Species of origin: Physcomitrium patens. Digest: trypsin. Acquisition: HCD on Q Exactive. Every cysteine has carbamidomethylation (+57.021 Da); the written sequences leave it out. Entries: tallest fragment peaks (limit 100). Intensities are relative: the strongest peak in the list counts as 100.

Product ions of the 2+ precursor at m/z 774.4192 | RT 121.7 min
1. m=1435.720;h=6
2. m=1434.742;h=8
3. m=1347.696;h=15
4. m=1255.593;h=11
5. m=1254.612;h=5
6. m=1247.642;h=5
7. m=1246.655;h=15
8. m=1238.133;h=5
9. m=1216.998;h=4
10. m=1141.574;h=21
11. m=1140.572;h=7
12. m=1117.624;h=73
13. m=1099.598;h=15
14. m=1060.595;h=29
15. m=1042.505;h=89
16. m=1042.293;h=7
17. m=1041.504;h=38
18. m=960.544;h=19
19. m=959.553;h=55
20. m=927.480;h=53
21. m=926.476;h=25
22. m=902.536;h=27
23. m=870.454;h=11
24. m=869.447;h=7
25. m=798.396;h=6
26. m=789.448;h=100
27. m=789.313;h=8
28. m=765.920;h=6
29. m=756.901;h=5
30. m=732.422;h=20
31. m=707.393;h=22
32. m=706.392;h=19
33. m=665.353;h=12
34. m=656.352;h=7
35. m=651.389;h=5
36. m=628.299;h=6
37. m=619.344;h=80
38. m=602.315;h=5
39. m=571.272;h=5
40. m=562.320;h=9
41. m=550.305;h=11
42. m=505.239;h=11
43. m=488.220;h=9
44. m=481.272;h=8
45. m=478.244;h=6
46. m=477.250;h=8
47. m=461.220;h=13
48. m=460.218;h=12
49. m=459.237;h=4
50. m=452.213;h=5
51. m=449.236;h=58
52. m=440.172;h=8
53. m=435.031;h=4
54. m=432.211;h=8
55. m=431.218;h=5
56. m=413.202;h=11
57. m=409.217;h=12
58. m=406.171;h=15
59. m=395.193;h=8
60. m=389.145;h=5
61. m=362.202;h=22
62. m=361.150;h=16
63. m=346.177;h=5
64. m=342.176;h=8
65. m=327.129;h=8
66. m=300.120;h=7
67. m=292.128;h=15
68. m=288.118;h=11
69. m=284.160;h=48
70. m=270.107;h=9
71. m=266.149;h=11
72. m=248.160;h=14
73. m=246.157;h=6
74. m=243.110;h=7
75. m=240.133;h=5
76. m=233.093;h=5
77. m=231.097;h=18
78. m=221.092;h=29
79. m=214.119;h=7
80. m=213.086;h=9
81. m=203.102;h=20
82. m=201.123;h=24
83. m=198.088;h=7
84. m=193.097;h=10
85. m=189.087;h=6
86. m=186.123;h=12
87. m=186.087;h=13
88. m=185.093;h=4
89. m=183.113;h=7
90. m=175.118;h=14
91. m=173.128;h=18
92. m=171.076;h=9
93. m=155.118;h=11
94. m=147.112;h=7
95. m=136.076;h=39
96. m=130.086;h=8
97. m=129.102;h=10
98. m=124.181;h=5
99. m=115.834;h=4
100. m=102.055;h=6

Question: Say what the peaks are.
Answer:
- 147.112: y1
- 248.160: y2
- 362.202: y3
- 449.236: y4
- 562.320: y5
- 619.344: y6
- 732.422: y7
- 789.448: y8
- 902.536: y9
- 959.553: y10
- 1060.595: y11
- 1117.624: y12
- 1246.655: y13
- 1347.696: y14
- 1434.742: y15
- 201.123: b2
- 431.218: b4
- 1099.598: b12
- 129.102: y1-18
- 130.086: y1-17
- 432.211: y4-17
- 602.315: y6-17
- 550.305: y12-18^2
- 665.353: y14-18^2
- 183.113: b2-18
- 284.160: b3-18
- 413.202: b4-18
- 571.272: b6-18
- 628.299: b7-18
- 798.396: b9-18
- 173.128: a2
- 171.076: int(ST-18)
- 189.087: int(ST)
- 203.102: int(TE-28)
- 213.086: int(TE-18)
- 231.097: int(TE)
- 270.107: int(TEG-18)
- 288.118: int(TEG)
- 102.055: Imm-E

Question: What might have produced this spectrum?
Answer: LSTEGTGLGLGISNTK [99%]
Further peaks fit a co-eluting peptide: YGANVDGYSPIYAR (2+, m/z 773.37): y1 175.118, b2 221.092, y2 246.157, b3 292.128, b4 406.171, y3 409.217, b5 505.239, y6 706.392, y7 869.447, y8 926.476, y9 1041.504, y10 1140.572, y11 1254.612